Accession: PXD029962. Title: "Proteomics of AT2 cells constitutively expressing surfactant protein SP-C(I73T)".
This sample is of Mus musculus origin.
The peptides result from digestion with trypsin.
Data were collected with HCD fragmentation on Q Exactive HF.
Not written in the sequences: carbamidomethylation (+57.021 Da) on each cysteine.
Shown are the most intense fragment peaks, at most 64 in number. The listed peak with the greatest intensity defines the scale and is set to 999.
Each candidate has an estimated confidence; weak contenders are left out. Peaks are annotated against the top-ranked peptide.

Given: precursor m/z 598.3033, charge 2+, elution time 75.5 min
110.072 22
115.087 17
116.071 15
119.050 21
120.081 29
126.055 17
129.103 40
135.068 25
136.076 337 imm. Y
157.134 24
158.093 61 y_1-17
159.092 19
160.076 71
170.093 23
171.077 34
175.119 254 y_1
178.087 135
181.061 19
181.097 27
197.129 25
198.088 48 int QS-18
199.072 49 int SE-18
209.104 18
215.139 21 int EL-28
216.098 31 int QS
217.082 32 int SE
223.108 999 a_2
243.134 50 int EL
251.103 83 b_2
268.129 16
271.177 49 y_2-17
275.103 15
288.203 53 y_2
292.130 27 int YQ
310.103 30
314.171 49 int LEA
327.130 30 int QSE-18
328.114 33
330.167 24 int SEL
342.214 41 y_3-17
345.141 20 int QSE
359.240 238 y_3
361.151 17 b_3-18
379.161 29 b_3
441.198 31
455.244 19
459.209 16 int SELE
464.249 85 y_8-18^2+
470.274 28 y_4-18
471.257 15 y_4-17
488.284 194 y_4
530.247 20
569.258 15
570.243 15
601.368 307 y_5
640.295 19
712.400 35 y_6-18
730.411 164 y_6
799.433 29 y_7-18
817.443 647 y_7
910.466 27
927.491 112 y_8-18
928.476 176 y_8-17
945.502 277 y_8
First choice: SYQSELEALR
Assignment confidence: 0.99
Lower-ranked matches: nothing close
Modified residues: none
Chemical formula: C51H82N14O19
Calculated monoisotopic mass: 1194.5881 Da
Bond coverage: 8 of 9
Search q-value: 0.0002
Source protein: Periplakin (Ppl, Q9R269)
Taxon: Mus musculus
Observed mass: 1194.592 Da
Residues the ladder does not order: S1-Y2